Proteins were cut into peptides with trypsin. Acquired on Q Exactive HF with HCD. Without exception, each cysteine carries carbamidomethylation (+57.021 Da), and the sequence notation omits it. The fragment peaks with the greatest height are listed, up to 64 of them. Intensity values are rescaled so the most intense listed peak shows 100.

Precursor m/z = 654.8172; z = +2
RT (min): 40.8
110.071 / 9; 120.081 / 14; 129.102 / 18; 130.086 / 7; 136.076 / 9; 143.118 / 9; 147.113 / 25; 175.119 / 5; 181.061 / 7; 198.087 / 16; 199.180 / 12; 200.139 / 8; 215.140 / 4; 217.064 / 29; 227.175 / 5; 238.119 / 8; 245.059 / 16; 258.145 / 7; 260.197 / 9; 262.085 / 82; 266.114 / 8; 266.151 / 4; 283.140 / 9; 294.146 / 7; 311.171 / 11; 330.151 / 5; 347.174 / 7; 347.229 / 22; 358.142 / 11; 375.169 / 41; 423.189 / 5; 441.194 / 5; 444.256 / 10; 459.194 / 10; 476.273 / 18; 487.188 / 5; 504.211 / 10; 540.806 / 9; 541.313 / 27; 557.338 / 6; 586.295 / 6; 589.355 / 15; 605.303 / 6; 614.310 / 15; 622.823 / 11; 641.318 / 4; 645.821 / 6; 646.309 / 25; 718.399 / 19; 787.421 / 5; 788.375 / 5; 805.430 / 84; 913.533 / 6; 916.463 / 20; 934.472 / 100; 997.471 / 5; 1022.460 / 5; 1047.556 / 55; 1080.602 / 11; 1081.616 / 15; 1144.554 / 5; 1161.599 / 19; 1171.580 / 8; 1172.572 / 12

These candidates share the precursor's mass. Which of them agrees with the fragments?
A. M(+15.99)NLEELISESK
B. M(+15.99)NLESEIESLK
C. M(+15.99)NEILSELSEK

B - M(+15.99)NLESEIESLK.

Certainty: 0.90
Explained peaks:
ion	m/z
y1-H2O	129.10
y1-NH3	130.09
y1	147.11
b2-CH4SO	198.09
b2-NH3	245.06
y2	260.20
b2	262.09
b3-CH4SO	311.17
a3	347.17
y3	347.23
b3-NH3	358.14
b3	375.17
y4	476.27
b4-NH3	487.19
b4	504.21
y5	589.36
prec-CH4SO++	622.82
prec-H2O++	645.82
prec-NH3++	646.31
y6	718.40
y7-H2O	787.42
y7	805.43
y8-H2O	916.46
y8	934.47
y9	1047.56
y10	1161.60